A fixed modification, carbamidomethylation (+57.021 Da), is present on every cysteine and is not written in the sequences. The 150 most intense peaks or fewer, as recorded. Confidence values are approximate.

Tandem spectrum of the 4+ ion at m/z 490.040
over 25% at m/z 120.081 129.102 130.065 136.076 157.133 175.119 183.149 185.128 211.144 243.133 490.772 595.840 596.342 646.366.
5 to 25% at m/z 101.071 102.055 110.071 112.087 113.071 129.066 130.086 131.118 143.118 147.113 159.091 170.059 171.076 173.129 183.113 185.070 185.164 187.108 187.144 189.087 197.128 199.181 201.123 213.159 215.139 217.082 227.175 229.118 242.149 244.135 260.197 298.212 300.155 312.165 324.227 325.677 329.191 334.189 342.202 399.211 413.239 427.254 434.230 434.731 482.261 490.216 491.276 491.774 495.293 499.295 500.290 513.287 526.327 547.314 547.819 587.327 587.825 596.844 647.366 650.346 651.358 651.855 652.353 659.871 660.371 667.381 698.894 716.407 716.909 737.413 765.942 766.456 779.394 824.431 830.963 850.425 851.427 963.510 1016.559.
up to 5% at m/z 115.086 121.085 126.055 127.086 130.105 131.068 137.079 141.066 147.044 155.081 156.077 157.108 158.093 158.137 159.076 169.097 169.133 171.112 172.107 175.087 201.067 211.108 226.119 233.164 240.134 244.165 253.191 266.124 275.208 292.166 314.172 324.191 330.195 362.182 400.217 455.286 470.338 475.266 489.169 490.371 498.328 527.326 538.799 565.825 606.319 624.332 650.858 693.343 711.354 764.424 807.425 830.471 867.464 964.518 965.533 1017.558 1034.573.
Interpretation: ALIEVLQPLIAEHQARR
Probability: 99%
Close rivals: none found
Mods: none
Chemical formula: C87H149N27O24
Cleavages seen: 10 of 16
From protein: Tryptophan--tRNA ligase, cytoplasmic (WARS1, P23381)
Precursor neutral mass: 1956.131 Da
Labelled peaks:
- 101.071: immonium Q
- 102.055: immonium E
- 110.071: immonium H
- 112.087: immonium R-NH3
- 157.108: y1-H2O+
- 157.133: a2+
- 158.093: y1-NH3+
- 158.137: a2+ isotope
- 175.119: y1+
- 185.128: b2+
- 298.212: b3+
- 314.172: int. IAE
- 324.191: int. IEV-H2O
- 324.227: int. PLI
- 325.677: y5-NH3++
- 334.189: y5++
- 342.202: int. IEV
- 427.254: b4+
- 434.230: y7++
- 434.731: y7++ isotope
- 455.286: int. LIEV
- 482.261: y8-NH3++
- 498.328: a5+
- 513.287: y4-NH3+
- 526.327: b5+
- 527.326: b5+ isotope
- 538.799: y9-NH3++
- 547.314: y9++
- 547.819: y9++ isotope
- 587.327: y10-NH3++
- 587.825: y10-NH3++ isotope
- 595.840: y10++
- 596.342: y10++ isotope
- 596.844: y10++ 2nd isotope
- 650.346: y5-NH3+
- 650.858: y11-H2O++
- 651.358: y11-NH3++
- 651.855: y11-NH3++ isotope
- 652.353: y11-NH3++ 2nd isotope
- 659.871: y11++
- 660.371: y11++ isotope
- 667.381: y5+
- 716.407: y12++
- 716.909: y12++ isotope
- 765.942: y13++
- 779.394: y6-NH3+
- 830.471: y14++
- 850.425: y7-NH3+
- 851.427: y7-NH3+ isotope
- 963.510: y8-NH3+
- 964.518: y8-NH3+ isotope

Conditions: The biological source of the sample is Homo sapiens. Conditions of this sample: material: primary fibroblasts; treatment: untreated control; extract: cytoplasmic fraction; method: LC-MS/MS data-dependent, Q Exactive, label-free. Digest: trypsin. The spectra were recorded with HCD fragmentation.